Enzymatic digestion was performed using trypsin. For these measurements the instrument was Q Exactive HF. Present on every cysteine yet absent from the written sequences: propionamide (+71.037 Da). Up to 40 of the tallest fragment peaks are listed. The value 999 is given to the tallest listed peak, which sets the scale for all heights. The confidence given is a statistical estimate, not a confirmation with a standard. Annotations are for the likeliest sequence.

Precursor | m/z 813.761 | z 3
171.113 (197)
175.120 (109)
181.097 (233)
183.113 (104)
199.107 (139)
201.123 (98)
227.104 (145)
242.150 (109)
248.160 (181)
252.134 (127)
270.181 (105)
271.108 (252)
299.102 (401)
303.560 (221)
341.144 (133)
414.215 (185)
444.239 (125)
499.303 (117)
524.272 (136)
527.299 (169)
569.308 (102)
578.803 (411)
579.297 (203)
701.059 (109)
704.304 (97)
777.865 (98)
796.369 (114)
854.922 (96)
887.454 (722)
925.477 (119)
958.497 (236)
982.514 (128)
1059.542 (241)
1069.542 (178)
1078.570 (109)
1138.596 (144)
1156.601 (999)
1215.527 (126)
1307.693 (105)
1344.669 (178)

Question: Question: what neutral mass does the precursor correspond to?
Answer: The value is 2438.261 Da, the product of (m/z − 1.00728) and 3.

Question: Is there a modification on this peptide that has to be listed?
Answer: No, none to report.

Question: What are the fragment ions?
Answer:
- 248.160: y2 +TK
- 887.454: y7
- 444.239: y7++
- 958.497: y8 +A
- 1059.542: y9 +T
- 1156.601: y10 +P
- 578.803: y10++
- 1344.669: y12 +ST
- 171.113: b2 +GL
- 414.215: b4 +WG
- 527.299: b5 +L
- 925.477: b9
- 982.514: b10 +G
- 1138.596: y10-H2O
- 1078.570: b11-NH3
- 499.303: a5
- 181.097: int. TP-H2O
- 183.113: int. IS-H2O
- 199.107: int. TP
- 201.123: int. IS
- 242.150: int. AGI
- 270.181: int. GLV
- 341.144: int. PNE

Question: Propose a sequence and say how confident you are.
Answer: GLWGLVNNAGISTPTAPNEWLTK (confidence 0.99)

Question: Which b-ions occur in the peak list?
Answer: b2, b4, b5, b9 and b10.

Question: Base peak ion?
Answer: That peak, m/z 1156.601, is y10: the last 10 residues (PTAPNEWLTK), charge 1+.